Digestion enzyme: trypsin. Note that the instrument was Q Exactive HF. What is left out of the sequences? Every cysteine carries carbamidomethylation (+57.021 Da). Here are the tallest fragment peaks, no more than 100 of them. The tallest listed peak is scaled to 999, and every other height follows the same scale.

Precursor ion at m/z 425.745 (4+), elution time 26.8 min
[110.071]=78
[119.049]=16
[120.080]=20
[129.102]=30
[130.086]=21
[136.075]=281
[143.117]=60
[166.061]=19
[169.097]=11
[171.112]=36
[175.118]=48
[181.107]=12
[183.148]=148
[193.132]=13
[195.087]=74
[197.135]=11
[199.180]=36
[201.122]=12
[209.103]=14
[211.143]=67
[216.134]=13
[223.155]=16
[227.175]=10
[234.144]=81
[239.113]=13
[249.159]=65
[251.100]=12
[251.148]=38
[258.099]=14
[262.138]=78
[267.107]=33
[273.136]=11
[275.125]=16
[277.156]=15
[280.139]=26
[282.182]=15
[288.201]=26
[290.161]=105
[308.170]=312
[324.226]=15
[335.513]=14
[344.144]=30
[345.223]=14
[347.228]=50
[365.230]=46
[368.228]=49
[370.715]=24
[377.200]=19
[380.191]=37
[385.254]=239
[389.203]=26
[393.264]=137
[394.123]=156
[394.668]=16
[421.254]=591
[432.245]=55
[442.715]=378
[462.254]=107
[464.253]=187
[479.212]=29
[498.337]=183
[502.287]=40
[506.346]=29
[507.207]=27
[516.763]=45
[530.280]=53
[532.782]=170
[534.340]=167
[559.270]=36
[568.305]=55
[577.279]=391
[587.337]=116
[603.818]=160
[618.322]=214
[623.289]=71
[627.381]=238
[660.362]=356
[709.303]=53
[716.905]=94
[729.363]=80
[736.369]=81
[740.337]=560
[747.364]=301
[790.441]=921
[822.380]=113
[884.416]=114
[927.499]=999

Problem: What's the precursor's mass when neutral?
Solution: Applying (m/z − 1.00728) × 4 yields 1698.951 Da.

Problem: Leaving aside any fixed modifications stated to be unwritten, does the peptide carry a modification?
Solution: No, nothing to report.

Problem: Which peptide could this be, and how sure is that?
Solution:
1) VAPIIAAHHYELPLR (prob. 99%)

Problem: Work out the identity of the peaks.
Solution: 927.499 -> y7, 790.441 -> y6, 660.362 -> y11^2+, 136.075 -> immonium Y, 385.254 -> y3, 627.381 -> y5, 464.253 -> y7^2+, 498.337 -> y4, 532.782 -> y8^2+, 603.818 -> y10^2+, 183.148 -> internal PI-CO, 716.905 -> y12^2+, 110.071 -> immonium H, 211.143 -> internal PI, 143.117 -> a2, 568.305 -> y9^2+, 368.228 -> y3-NH3, 175.118 -> y1, 199.180 -> internal II-CO, 171.112 -> b2, 288.201 -> y2, 280.139 -> internal AAH, 275.125 -> internal HH, 324.226 -> internal PII, 282.182 -> internal API, 209.103 -> internal AH, 193.132 -> y3^2+, 181.107 -> internal AH-CO, 169.097 -> internal AP, 227.175 -> internal II
Probable second peptide in the scan: HGLIIYDDLSK (3+, m/z 425.23): 195.087 -> b2, 234.144 -> y2, 308.170 -> b3, 347.228 -> y3, 421.254 -> b4, 462.254 -> y4, 534.340 -> b5, 577.279 -> y5